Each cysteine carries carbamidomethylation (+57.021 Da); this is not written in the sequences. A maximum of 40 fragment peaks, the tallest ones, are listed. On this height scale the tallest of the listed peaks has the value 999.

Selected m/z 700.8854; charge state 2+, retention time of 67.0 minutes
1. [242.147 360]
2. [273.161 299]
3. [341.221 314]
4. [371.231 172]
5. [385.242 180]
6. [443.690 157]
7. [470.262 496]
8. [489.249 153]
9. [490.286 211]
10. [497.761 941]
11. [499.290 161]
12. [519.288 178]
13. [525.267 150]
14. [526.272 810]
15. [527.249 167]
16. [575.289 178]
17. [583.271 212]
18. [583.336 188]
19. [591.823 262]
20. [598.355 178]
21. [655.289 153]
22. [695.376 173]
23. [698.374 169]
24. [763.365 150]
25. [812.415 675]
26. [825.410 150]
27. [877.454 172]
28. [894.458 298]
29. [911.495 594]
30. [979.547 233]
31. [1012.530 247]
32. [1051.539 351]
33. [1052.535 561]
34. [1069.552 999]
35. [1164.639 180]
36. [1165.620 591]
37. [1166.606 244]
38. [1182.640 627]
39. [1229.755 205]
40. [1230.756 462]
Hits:
#1 LQVELDNVTGLLS | almost certain
Monoisotopic mass: 1399.7559 Da
Precursor mass error: +0.3 ppm
Bond coverage: 10 of 12
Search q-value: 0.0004
Measured neutral mass: 1399.756 Da
Peptide ends: one end was not made by the enzyme
Stretches of unproven order: L1-Q2, L12-S13
Fragment assignments:
1. [242.147 360] b(2)
2. [273.161 299] unknown
3. [341.221 314] b(3)
4. [371.231 172] y(4)-H2O
5. [385.242 180] int. TGLL
6. [443.690 157] unknown
7. [470.262 496] b(4)
8. [489.249 153] unknown
9. [490.286 211] y(5)
10. [497.761 941] unknown
11. [499.290 161] unknown
12. [519.288 178] unknown
13. [525.267 150] unknown
14. [526.272 810] unknown
15. [527.249 167] unknown
16. [575.289 178] unknown
17. [583.271 212] unknown
18. [583.336 188] b(5)
19. [591.823 262] unknown
20. [598.355 178] unknown
21. [655.289 153] unknown
22. [695.376 173] unknown
23. [698.374 169] b(6)
24. [763.365 150] unknown
25. [812.415 675] b(7)
26. [825.410 150] unknown
27. [877.454 172] unknown
28. [894.458 298] b(8)-NH3
29. [911.495 594] b(8)
30. [979.547 233] unknown
31. [1012.530 247] b(9)
32. [1051.539 351] b(10)-H2O
33. [1052.535 561] b(10)-NH3
34. [1069.552 999] b(10)
35. [1164.639 180] b(11)-H2O
36. [1165.620 591] b(11)-NH3
37. [1166.606 244] unknown
38. [1182.640 627] b(11)
39. [1229.755 205] unknown
40. [1230.756 462] unknown

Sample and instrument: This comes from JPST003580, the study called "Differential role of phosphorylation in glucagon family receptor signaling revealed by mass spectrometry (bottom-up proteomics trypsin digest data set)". Species of origin: Homo sapiens. Recorded for this sample: strain: FreeStyle 293-F; material: cells; treatment: glucagon (1-29); dose: 1 µM; time: 10 min. Digestion of the proteins employed trypsin.